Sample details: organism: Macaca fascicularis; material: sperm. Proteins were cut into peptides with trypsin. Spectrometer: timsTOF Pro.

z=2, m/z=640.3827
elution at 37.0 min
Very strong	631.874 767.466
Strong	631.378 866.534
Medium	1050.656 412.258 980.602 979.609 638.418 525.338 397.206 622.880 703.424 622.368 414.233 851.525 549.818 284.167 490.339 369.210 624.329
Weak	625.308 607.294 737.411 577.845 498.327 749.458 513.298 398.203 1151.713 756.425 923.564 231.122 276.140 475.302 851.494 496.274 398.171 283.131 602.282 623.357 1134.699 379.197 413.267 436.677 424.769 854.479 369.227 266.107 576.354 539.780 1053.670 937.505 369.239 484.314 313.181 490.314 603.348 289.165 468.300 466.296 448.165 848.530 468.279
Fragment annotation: 284.167 is y2 +HK | 412.258 is y3 +K | 525.338 is y4 +L | 638.418 is y5 +L | 767.466 is y6 +E | 866.534 is y7 +V | 979.609 is y8 +L | 490.314 is y8^2+ | 1050.656 is y9 +A | 1151.713 is y10 +T | 576.354 is y10^2+ | 414.233 is b4 | 513.298 is b5 +V | 749.458 is y6-18 | 848.530 is y7-18 | 424.769 is y7-18^2+ | 1134.699 is y10-17 | 283.131 is b3-18 | 397.206 is b4-17 | 496.274 is b5-17 | 624.329 is b6-18 | 625.308 is b6-17 | 737.411 is b7-18 | 851.494 is b8-17 | 631.378 is p-18^2+ | 631.874 is p-17^2+
Leading candidate: QTALVELLKHK (confidence 99%)
Modifications: none
Elemental formula: C58H102N16O16
Theoretical neutral mass: 1278.7660 Da
Precursor error: -11.8 ppm
Precursor neutral mass: 1278.751 Da
Order not fixed by the main ion series: H10-K11